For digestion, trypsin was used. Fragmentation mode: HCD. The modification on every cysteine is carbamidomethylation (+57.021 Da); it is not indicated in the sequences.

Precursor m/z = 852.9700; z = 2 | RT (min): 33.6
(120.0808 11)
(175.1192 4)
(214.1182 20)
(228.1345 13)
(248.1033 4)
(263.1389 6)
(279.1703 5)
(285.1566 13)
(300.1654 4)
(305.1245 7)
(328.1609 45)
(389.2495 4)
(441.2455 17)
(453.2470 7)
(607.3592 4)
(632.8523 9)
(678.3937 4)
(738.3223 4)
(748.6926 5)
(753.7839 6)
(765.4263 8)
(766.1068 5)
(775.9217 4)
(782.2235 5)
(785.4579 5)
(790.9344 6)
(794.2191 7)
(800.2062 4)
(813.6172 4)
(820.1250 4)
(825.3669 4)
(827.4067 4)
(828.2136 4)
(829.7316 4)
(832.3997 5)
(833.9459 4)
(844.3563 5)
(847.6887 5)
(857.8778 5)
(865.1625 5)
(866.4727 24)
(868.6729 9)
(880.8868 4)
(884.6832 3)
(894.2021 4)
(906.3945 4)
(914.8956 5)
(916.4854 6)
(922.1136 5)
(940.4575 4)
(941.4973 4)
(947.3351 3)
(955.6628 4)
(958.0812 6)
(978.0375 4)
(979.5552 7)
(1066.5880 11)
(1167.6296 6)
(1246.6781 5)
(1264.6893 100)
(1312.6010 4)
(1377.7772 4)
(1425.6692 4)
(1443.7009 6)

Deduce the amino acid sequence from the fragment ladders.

Precursor m/z 852.9700 at 2+ works out to 1703.925 Da neutral mass.

We read the y series from the C-terminus, starting from water plus a proton (19.018):
y1 175.1192: +156.1014 = R
y3 389.2495: +214.1303 = possibly L/I + T (order not shown)
y5 607.3592: +218.1097 = possibly A + F (order not shown)
y6 678.3937: +71.0345 = A
y7 765.4263: +87.0326 = S
y8 866.4727: +101.0464 = T
y9 979.5552: +113.0825 = L/I
y10 1066.5880: +87.0328 = S
y11 1167.6296: +101.0416 = T
y12 1264.6893: +97.0597 = P
y13 1377.7772: +113.0879 = L/I
Intact peptide (MH+) less the final y ion: 327.16 = an unassigned stretch

b ladder, read from the N-terminal end, beginning with a proton (1.007):
b2 214.1182: +213.1109 = possibly G + R, or N + V (order not shown)
b3 328.1609: +114.0427 = N
b4 441.2455: +113.0846 = L/I

Together the steps give <gap 213.1109>NLPTSLTSA<gap 218.1097><gap 214.1303>R, with each open stretch written as its mass. Leu and Ile weigh the same, so both are written L.

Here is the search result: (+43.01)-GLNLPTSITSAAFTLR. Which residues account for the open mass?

- (+43.01)-GL: calculated 213.111, observed 213.1109
- AF: calculated 218.106, observed 218.1097
- TL: calculated 214.132, observed 214.1303
Its calculated mass is 1703.921 Da, and the precursor gives 1703.925.

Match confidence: 0.99
Labelled peaks:
  175.1192 y1
  389.2495 y3
  607.3592 y5
  678.3937 y6
  765.4263 y7
  866.4727 y8
  979.5552 y9
  1066.5880 y10
  1167.6296 y11
  1264.6893 y12
  632.8523 y12++
  1377.7772 y13
  214.1182 b2
  328.1609 b3
  441.2455 b4
  1246.6781 y12-H2O
  300.1654 a3
  228.1345 internal LN
  120.0808 Imm-F